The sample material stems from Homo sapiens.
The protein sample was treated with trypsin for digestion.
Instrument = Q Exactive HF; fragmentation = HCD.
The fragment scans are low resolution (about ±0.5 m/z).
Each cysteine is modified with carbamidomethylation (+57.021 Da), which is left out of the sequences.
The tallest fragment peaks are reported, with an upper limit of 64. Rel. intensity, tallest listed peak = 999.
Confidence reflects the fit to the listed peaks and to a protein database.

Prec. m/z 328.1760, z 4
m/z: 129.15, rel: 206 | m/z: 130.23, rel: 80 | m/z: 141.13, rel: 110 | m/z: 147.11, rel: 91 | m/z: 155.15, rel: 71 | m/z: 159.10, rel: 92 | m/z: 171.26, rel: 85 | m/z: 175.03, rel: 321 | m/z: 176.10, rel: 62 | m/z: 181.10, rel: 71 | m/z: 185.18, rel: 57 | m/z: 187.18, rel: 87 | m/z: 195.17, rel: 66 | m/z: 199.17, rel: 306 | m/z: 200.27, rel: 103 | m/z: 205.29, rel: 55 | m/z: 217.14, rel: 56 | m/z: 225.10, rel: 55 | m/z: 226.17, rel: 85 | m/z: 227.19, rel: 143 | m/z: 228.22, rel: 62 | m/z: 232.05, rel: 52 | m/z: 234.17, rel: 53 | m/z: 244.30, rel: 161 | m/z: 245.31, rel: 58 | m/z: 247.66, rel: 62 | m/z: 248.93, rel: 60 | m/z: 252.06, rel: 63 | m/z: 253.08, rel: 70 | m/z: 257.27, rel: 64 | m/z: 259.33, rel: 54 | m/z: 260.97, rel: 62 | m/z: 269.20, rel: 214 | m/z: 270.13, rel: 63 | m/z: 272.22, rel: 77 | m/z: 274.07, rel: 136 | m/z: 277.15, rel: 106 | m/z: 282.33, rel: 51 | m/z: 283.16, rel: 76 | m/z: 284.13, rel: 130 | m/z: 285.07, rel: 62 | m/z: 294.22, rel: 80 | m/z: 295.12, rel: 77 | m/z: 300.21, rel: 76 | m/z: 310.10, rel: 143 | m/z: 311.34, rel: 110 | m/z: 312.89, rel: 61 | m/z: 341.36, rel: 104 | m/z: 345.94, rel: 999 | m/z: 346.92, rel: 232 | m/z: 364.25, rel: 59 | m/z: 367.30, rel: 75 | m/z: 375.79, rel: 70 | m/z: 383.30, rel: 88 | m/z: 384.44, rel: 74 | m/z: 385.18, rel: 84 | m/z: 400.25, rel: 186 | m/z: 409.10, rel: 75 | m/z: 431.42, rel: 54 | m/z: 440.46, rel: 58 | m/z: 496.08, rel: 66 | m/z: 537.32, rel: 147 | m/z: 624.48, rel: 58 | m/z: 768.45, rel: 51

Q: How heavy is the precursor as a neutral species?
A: Neutral mass = 4 × (m/z − 1.00728) = 1308.675 Da.

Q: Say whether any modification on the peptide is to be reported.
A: Nope.

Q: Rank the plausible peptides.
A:
  IIGEESGSHRPK | 0.99

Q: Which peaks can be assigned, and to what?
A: y1-H2O+ = 129.15, y1+ = 147.11, a2+ = 199.17, y2-H2O+ = 226.17, b2+ = 227.19, y2+ = 244.30, y4++ = 269.20, b3+ = 284.13, y6++ = 341.36, y7++ or a4+ = 385.18, y3+ = 400.25, y4+ = 537.32, y5+ = 624.48, y7+ = 768.45

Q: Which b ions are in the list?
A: b2 and b3.

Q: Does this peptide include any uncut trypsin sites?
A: None present.